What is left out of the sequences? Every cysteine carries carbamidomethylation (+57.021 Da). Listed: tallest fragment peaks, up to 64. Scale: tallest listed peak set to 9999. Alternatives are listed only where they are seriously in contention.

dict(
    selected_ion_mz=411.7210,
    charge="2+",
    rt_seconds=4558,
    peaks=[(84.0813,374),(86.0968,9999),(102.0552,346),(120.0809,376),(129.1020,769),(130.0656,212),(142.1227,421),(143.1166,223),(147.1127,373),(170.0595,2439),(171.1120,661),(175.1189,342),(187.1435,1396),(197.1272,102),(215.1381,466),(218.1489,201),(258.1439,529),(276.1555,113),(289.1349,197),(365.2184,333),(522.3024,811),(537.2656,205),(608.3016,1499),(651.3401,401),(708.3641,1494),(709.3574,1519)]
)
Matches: {"LTAGDFAK": "almost certain, 98%"}
Calculated mass: 821.4283 Da
Precursor error: -1.1 ppm
Backbone bonds with an ion: 6 of 7
From protein: Betaine aldehyde dehydrogenase (betB, Q88CW7)
Location: 358-365
Labelled peaks:
y(1) 147.1127
y(2) 218.1489
y(3) 365.2184
y(5) 537.2656
y(6) 608.3016
y(7) 709.3574
b(2) 215.1381
y(1)-H2O 129.1020
b(2)-H2O 197.1272
a(2) 187.1435
immonium K-NH3 84.0813
immonium L/I 86.0968
immonium F 120.0809

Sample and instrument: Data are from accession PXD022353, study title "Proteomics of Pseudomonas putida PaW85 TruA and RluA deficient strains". The specimen is from Pseudomonas putida KT2440. The sample: strain: PaW85 (KT2440 isogenic); material: whole cells; genotype: rluA deletion; medium: M9 glucose + casamino acids; time: mid-log phase. Digestion was done with trypsin. The measurements were made on LTQ Orbitrap XL.